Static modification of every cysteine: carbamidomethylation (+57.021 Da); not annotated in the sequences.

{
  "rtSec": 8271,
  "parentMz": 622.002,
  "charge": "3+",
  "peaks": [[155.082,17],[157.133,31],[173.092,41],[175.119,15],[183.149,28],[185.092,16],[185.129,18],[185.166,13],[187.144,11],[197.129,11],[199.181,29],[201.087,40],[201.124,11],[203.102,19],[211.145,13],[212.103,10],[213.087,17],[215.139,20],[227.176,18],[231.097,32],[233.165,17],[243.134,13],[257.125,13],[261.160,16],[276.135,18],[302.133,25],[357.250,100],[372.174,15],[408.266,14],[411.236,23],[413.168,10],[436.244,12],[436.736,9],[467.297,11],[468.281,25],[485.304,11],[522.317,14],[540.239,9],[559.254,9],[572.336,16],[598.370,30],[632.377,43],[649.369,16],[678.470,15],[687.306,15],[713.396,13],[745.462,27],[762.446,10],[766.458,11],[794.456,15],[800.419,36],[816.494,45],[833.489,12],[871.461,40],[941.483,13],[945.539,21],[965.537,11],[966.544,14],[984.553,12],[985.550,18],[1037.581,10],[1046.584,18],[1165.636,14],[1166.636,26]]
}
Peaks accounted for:
m/z 257.125: b3
m/z 302.133: int. TEA
m/z 357.250: y3
m/z 467.297: y4-H2O
m/z 468.281: y4-NH3
m/z 485.304: y4
m/z 540.239: b6-H2O
m/z 632.377: y5
m/z 687.306: b7-H2O
m/z 745.462: y6
m/z 816.494: y7
m/z 945.539: y8
m/z 1046.584: y9
Call: GAQTEAFLTEALFQPIK
Match probability: 99%
Molecular formula: C86H134N20O26
Calculated monoisotopic mass: 1862.9778 Da
Backbone bonds with an ion: 8 of 16
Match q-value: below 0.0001
Precursor neutral mass: 1862.984 Da

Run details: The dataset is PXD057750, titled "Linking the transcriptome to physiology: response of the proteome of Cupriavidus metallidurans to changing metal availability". The specimen is from Cupriavidus metallidurans CH34. Recorded for this sample: medium: Tris-buffered mineral salt medium with sodium gluconate. Digestion: trypsin. MS/MS on Orbitrap Exploris 480, fragmentation by HCD.